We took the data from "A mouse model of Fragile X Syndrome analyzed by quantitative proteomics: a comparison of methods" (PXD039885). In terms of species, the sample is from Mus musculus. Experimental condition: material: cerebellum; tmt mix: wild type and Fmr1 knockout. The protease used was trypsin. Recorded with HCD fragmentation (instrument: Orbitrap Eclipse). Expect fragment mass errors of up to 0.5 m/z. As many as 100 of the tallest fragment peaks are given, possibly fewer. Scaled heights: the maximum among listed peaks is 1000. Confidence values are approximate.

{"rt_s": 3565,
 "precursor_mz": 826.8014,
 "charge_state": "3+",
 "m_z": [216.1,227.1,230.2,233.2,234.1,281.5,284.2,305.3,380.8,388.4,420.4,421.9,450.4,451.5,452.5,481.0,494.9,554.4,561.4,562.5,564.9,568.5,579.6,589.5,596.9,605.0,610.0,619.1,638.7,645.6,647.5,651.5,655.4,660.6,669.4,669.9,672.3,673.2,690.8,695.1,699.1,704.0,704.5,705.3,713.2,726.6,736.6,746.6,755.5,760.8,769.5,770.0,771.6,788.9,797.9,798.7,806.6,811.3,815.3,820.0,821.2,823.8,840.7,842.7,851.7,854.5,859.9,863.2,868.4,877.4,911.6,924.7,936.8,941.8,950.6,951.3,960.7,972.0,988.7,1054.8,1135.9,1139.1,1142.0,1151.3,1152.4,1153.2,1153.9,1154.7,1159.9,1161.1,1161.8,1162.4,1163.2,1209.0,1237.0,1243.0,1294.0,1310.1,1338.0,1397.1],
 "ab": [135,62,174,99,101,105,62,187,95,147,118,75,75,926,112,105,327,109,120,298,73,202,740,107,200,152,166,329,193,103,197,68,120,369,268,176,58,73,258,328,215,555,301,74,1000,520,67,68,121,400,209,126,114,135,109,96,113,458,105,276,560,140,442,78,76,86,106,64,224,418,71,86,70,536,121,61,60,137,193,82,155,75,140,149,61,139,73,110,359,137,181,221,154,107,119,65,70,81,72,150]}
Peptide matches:
1. [TMTpro]-DRLVAEFTTSLTNFQK[TMTpro], probability 99%
Modifications: a TMTpro tag on the N-terminus and a TMTpro tag on K16; Elemental formula: C99[13C]14H182N24[15N]4O33; Monoisotopic mass: 2477.3775 Da; Precursor error: +2.0 ppm; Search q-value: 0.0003; Source protein: Syntaxin-7 (Stx7, O70439); Position in protein: 91-106; Species: Mus musculus
Identified fragments:
| m/z | ion |
|---|---|
| 420.4 | b1 |
| 451.5 | y1 |
| 452.5 | y1 isotope |
| 494.9 | b6++ |
| 568.5 | b7++ |
| 579.6 | y2 |
| 610.0 | b8-H2O++ |
| 619.1 | b8++ |
| 660.6 | b9-H2O++ |
| 713.2 | b10++ |
| 726.6 | y3 |
| 769.5 | b11++ |
| 820.0 | b12++ |
| 821.2 | parent-H2O+++ |
| 840.7 | y4 |
| 842.7 | b5-NH3 |
| 868.4 | b13-H2O++ |
| 877.4 | b13++ |
| 924.7 | y5-NH3 |
| 941.8 | y5 or b14-H2O++ |
| 950.6 | b14++ |
| 960.7 | a6 |
| 988.7 | b6 |
| 1054.8 | y6 |
| 1135.9 | b7 |
| 1237.0 | b8 |
| 1243.0 | y8 |
| 1338.0 | b9 |